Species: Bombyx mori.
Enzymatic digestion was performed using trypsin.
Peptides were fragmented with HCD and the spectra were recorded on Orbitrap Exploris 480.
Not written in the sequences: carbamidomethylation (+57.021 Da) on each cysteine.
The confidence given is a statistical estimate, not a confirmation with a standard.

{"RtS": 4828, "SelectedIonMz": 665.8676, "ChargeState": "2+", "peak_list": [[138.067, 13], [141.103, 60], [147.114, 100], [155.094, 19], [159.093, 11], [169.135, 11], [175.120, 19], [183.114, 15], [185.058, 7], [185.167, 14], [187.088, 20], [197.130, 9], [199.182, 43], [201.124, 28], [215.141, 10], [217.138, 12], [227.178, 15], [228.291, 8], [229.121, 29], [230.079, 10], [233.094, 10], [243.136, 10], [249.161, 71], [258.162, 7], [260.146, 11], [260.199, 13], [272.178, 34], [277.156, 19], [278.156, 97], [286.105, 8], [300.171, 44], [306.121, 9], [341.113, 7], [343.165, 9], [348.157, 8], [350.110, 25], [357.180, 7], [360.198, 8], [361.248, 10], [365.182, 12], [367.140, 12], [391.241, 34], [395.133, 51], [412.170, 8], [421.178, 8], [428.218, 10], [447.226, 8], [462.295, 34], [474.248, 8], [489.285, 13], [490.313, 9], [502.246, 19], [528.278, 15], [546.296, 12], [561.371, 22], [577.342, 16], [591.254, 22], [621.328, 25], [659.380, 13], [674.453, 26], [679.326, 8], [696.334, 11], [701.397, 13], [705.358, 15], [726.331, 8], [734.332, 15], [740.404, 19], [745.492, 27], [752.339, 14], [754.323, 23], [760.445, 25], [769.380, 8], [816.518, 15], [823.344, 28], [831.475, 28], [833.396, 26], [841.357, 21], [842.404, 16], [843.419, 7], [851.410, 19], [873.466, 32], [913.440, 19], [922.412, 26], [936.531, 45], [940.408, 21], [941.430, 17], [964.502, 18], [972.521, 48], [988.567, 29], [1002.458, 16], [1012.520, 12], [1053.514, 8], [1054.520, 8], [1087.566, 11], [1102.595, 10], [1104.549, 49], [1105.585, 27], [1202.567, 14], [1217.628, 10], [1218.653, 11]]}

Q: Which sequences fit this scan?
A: LDNN[Deamidated]GAALVTTLK (prob. 95%)

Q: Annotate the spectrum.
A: 147.114 y1 | 462.295 y4 | 229.121 b2 | 988.567 y10 | 201.124 a2 | 745.492 y7 | 674.453 y6 | 561.371 y5 | 851.410 b9-H2O | 816.518 y8 | 260.199 y2 | 1217.628 y12 | 361.248 y3 | 1102.595 y11 | 343.165 b3 | 1054.520 b11-NH3 | 1053.514 b11-H2O

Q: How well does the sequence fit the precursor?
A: The error is +5.0 ppm relative to the theoretical m/z of 665.8643.